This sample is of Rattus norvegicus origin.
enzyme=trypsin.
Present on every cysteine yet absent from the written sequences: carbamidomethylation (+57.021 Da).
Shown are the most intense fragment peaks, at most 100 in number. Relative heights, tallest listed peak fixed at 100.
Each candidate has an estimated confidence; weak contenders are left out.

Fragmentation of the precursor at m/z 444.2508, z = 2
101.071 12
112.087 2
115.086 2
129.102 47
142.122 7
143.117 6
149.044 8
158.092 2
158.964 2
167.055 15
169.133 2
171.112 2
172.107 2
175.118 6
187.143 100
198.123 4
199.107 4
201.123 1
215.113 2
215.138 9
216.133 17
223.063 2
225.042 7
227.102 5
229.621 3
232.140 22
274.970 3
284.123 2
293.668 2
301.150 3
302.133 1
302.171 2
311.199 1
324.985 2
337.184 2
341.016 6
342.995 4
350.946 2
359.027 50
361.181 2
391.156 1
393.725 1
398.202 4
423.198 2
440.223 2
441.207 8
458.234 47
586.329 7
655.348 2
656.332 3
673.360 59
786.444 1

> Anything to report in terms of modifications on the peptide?
No modification to report.

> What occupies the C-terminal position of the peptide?
That is arginine (R).

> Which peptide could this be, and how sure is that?
TISKPEGR (prob. 0.99)

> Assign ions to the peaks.
112.087 (R-17 immonium), 158.092 (y1-17), 175.118 (y1), 187.143 (a2), 198.123 (internal SK-18), 199.107 (internal PE-28), 201.123 (internal IS), 215.113 (y2-17), 215.138 (b2), 216.133 (internal SK), 227.102 (internal PE), 229.621 (y4^2+), 232.140 (y2), 284.123 (internal PEG), 293.668 (y5^2+), 302.171 (b3), 337.184 (y6^2+), 361.181 (y3), 393.725 (y7^2+), 440.223 (y4-18), 441.207 (y4-17), 458.234 (y4), 586.329 (y5), 655.348 (y6-18), 656.332 (y6-17), 673.360 (y6), 786.444 (y7)